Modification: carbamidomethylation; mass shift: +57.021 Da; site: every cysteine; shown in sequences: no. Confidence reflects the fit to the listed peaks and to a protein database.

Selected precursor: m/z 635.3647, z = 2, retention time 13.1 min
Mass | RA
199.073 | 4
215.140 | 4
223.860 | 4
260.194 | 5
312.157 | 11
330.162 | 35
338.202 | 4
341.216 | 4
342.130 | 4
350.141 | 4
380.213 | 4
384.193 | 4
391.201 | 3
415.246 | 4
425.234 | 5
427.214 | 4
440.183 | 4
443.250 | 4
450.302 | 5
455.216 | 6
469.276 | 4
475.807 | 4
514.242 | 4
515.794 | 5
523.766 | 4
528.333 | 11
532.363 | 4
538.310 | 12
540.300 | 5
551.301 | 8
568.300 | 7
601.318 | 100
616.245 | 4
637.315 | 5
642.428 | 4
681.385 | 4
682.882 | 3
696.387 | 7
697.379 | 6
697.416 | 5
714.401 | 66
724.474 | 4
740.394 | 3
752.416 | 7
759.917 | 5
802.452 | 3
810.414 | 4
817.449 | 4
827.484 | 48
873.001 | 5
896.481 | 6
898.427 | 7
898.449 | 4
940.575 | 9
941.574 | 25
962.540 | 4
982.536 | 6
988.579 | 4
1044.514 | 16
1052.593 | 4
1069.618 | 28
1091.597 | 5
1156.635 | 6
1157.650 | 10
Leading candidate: ISELLLPEDLK
Match probability: 0.99
Elemental formula: C58H100N12O19; Explained intensity: 55%
Ion assignments: 260.194: y2, 312.157: b3-H2O, 330.162: b3, 342.130: int. PED, 425.234: b4-H2O, 443.250: b4, 601.318: y5, 696.387: y6-H2O, 697.379: y6-NH3, 714.401: y6, 827.484: y7, 940.575: y8, 1052.593: y9-NH3, 1069.618: y9, 1156.635: y10

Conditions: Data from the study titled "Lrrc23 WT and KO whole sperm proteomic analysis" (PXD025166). Source species: Mus musculus. The study asks how loss of LRRC23, a protein needed to stabilise the sperm axoneme, changes the sperm proteome. Whole sperm from Lrrc23 wild-type and knockout mice were compared by label-free proteomics, one run per genotype. Digested with trypsin. The instrument used was timsTOF Pro.